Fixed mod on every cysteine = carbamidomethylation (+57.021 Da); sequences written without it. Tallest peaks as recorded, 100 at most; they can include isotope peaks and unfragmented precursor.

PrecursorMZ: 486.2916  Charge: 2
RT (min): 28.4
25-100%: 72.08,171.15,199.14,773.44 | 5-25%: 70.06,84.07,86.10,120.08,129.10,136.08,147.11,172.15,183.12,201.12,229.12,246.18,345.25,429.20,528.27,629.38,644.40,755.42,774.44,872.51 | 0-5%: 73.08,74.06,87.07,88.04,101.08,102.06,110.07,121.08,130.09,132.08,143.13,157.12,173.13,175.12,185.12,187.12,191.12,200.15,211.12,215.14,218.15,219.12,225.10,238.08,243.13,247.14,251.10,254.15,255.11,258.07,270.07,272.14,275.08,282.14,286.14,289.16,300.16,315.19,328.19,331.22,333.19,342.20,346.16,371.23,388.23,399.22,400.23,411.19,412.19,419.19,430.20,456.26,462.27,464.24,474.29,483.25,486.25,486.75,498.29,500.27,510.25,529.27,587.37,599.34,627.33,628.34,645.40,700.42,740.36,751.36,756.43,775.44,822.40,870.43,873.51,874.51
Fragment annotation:
imm(V) 72.08
imm(V) 13C 73.08
imm(L/I) 86.10
imm(E) 102.06
y_1-H2O 129.10
y_1-NH3 130.09
y_1 147.11
a_2 171.15
a_2 13C 172.15
b_2 199.14
b_2 13C 200.15
internal VE-CO 201.12
internal LE-CO 215.14
internal VE 229.12
internal LE 243.13
y_2 246.18
internal EGL-H2O 282.14
internal VEG 286.14
internal EGL 300.16
b_3 328.19
internal LEV 342.20
y_3 345.25
internal VEGL 399.22
internal VEGL 13C 400.23
internal EGLE 429.20
y_4 474.29
b_5 498.29
y_5 587.37
a_6 599.34
b_6 627.33
b_6 13C 628.34
y_6 644.40
y_6 13C 645.40
y_7-H2O 755.42
y_7-H2O 13C 756.43
y_7 773.44
y_7 13C 774.44
y_7 13C2 775.44
y_8 872.51
y_8 13C 873.51
y_8 13C2 874.51
Assignment: VVEGLEVVK (almost certain)
Elemental formula: C44H78N10O14
Monoisotopic mass: 970.5699 Da
Share of listed intensity explained: 76%
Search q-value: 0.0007
From protein: Peptidyl-prolyl cis-trans isomerase (GSMUA_215220.1, A0A804IB98)
Position in protein: 139-147
Neutral mass: 970.569 Da
Stretches of unproven order: none

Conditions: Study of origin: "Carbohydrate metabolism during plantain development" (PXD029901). Taxonomy: Musa AAB Group. The peptides result from digestion with trypsin. Recorded on Q Exactive.